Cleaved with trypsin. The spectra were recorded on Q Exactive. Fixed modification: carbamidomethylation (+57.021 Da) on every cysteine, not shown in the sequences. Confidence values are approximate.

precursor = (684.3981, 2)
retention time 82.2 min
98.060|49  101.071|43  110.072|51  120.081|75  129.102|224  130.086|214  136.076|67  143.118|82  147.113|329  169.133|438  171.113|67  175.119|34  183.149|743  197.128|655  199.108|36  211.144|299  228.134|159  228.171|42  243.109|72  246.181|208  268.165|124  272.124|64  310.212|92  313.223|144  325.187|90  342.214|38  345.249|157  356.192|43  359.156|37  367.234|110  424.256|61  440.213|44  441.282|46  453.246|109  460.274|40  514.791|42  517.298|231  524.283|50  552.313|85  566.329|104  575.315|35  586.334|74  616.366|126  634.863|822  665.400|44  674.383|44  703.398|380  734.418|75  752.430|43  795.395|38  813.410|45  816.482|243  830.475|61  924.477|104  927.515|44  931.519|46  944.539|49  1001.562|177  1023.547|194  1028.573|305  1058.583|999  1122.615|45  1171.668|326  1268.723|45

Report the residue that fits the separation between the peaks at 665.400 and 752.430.
It works out to 87.030, which fits serine (S) (residue mass 87.032).

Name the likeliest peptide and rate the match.
VPIGGQLSVGDVVK
Confidence: high
Runners-up: none found

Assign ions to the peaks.
101.071	immonium Q
129.102	y1-H2O
130.086	y1-NH3
147.113	y1
169.133	a2
183.149	int(PI-CO)
197.128	b2
211.144	int(PI)
228.171	y2-H2O
243.109	int(GGQ)
246.181	y2
268.165	int(PIG)
272.124	int(VGD)
310.212	b3
325.187	int(PIGG)
345.249	y3
356.192	int(IGGQ)
359.156	int(SVGD)
367.234	b4
424.256	b5
453.246	int(PIGGQ)
460.274	y4
517.298	y5
552.313	b6
566.329	int(PIGGQL)
586.334	y12^2
616.366	y6
634.863	y13^2
665.400	b7
703.398	y7
734.418	b8-H2O
752.430	b8
816.482	y8
927.515	y9-NH3
944.539	y9
1001.562	y10
1023.547	b11
1058.583	y11
1122.615	b12
1171.668	y12
1268.723	y13
Probable second peptide in the scan: LGGIPTGVVAVETR [z=2] - b2 171.113, y1 175.119, b3 228.134, y5 575.315, y6 674.383, y8 830.475, y9 931.519, y10 1028.573